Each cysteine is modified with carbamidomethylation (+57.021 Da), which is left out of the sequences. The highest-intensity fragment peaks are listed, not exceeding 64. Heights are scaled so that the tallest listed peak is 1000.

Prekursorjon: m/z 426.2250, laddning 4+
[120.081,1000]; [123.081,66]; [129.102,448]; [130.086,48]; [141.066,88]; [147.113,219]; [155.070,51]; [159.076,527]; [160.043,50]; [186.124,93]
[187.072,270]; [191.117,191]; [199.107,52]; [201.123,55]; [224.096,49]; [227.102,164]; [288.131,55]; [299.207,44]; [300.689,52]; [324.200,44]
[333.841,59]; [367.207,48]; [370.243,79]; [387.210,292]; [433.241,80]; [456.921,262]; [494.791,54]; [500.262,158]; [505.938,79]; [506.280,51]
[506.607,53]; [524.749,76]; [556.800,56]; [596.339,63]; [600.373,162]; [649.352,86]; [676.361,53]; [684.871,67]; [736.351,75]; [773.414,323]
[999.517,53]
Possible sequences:
1. DAFAGKLPEPSKNAEK - very strong
PTMs: none | Calculated monoisotopic mass: 1700.8733 Da | Error: -1.4 ppm | Intensity explained: 78% | Backbone bonds with an ion: 8 of 15 | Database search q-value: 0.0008 | Taxon: Mus musculus | Neutral mass: 1700.871 Da | Residues whose order the peaks leave open: D1-A2, G5-K6, P8-E9, S11-E15
Assigned peaks:
[120.081,1000] = imm F; [123.081,66] = ?; [129.102,448] = y1-H2O; [130.086,48] = y1-NH3; [141.066,88] = ?; [147.113,219] = y1; [155.070,51] = ?; [159.076,527] = a2; [160.043,50] = ?; [186.124,93] = internal GK
[187.072,270] = b2; [191.117,191] = ?; [199.107,52] = internal PE-CO; [201.123,55] = ?; [224.096,49] = ?; [227.102,164] = internal PE; [288.131,55] = ?; [299.207,44] = internal GKL; [300.689,52] = ?; [324.200,44] = ?
[333.841,59] = y9^3; [367.207,48] = ?; [370.243,79] = internal AGKL; [387.210,292] = y7^2; [433.241,80] = y12^3; [456.921,262] = y13^3; [494.791,54] = ?; [500.262,158] = y9^2; [505.938,79] = y14^3; [506.280,51] = ?
[506.607,53] = ?; [524.749,76] = ?; [556.800,56] = y10^2; [596.339,63] = ?; [600.373,162] = ?; [649.352,86] = y12^2; [676.361,53] = y6; [684.871,67] = y13^2; [736.351,75] = ?; [773.414,323] = y7
[999.517,53] = y9

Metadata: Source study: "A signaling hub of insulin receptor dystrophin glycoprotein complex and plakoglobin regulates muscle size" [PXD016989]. The sample analysed here came from Mus musculus. The sample: extract: anion exchange (Resource Q) protein complex fraction, SDS-PAGE lane in-gel digest. Enzyme: trypsin. MS2 spectra: HCD, acquired on Q Exactive.